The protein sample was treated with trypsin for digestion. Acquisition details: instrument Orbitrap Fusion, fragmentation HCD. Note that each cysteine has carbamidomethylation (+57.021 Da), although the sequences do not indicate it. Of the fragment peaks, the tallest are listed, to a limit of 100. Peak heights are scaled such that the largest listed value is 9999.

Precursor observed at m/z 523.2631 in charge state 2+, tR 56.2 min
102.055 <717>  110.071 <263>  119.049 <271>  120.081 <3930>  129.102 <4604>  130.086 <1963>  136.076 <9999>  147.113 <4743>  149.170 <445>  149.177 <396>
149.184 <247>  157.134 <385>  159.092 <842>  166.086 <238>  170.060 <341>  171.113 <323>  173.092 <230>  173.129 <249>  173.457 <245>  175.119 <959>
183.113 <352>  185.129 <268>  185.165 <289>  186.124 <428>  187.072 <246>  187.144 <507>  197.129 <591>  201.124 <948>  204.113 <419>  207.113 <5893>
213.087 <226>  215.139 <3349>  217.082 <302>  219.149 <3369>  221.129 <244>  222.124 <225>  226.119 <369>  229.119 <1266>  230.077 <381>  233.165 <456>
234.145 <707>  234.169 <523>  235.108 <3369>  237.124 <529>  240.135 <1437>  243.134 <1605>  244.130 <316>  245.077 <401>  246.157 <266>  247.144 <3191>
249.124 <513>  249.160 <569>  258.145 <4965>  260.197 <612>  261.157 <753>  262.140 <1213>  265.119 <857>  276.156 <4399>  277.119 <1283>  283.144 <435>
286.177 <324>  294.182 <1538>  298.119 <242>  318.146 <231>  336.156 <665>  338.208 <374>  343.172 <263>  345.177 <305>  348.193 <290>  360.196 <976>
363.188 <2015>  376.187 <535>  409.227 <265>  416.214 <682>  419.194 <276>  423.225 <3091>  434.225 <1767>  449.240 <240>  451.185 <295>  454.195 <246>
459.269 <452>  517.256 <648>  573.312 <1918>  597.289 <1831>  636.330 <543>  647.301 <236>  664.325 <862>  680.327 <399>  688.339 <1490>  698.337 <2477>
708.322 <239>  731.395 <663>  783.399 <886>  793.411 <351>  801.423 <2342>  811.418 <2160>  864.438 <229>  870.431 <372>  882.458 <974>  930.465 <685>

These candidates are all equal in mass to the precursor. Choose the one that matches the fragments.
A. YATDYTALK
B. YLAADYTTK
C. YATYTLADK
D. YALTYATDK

Option D. Per candidate, the matched b and y ions number 7 for A, 4 for B, 6 for C and 11 for D.

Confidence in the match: 99%
Peak labels: 136.076 immonium Y; 207.113 a2; 147.113 y1; 129.102 y1-H2O; 235.108 b2; 698.337 y6; 811.418 y7; 363.188 y3; 130.086 y1-NH3; 597.289 y5; 434.225 y4; 262.140 y2; 882.458 y8; 416.214 y4-H2O; 336.156 TYA internal; 680.327 y6-H2O; 793.411 y7-H2O; 286.177 ALT internal; 244.130 y2-H2O; 345.177 y3-H2O; 451.185 YATD internal; 348.193 b3; 449.240 b4; 318.146 TYA-H2O internal